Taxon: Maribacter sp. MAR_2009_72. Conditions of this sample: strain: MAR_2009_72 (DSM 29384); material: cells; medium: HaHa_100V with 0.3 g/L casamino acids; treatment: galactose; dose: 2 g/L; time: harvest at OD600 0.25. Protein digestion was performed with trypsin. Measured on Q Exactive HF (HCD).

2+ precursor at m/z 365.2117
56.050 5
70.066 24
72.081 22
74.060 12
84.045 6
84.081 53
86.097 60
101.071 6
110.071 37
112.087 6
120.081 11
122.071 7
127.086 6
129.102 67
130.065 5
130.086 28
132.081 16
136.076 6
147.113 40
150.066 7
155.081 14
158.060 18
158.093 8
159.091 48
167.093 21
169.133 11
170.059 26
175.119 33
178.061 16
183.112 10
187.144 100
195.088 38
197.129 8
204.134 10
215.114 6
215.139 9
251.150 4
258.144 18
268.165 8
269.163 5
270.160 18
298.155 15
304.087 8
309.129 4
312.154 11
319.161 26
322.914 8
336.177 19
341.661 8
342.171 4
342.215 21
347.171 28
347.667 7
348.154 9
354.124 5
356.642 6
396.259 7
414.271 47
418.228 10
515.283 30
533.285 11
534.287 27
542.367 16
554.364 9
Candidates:
* TIPVN(+0.98)GK (confidence 99%)
Mods: deamidation on N5 | Monoisotopic mass: 728.4069 Da | Error: +2.7 ppm | Share of listed intensity explained: 44% | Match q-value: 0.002
Interpreted peaks:
70.066  P immonium
72.081  V immonium
74.060  a1
84.081  K-NH3 immonium
86.097  L/I immonium
129.102  y1-H2O
130.086  y1-NH3
147.113  y1
187.144  a2
197.129  b2-H2O
204.134  y2
215.139  b2
258.144  y5^2
312.154  int(PVN(+0.98))
319.161  y3
418.228  y4
515.283  y5